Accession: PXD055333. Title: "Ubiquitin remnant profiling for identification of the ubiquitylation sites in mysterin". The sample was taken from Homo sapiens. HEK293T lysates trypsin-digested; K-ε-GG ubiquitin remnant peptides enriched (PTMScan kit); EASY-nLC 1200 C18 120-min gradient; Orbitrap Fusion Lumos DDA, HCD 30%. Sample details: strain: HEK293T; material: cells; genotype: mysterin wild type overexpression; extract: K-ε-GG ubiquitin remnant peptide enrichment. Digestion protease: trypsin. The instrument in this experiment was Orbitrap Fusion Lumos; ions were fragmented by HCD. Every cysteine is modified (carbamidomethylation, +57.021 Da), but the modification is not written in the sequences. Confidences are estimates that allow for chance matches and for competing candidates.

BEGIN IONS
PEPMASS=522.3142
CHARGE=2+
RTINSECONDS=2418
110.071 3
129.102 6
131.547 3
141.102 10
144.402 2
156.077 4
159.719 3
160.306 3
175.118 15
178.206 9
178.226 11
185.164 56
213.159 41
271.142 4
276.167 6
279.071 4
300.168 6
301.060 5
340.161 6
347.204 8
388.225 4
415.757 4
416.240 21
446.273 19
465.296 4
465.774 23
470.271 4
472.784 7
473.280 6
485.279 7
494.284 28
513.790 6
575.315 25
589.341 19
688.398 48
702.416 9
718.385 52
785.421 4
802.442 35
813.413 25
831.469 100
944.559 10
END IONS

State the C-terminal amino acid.
Arginine, R.

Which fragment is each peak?
175.118 = y1 +R, 276.167 = y2 +T, 347.204 = y3 +A, 589.341 = y4 +K[GG], 718.385 = y5 +E, 831.469 = y6 +L, 416.240 = y6^2, 944.559 = y7 +L, 472.784 = y7^2, 213.159 = b2 +VL, 185.164 = a2

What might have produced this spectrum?
VLLEK[GG]ATR, probability 99%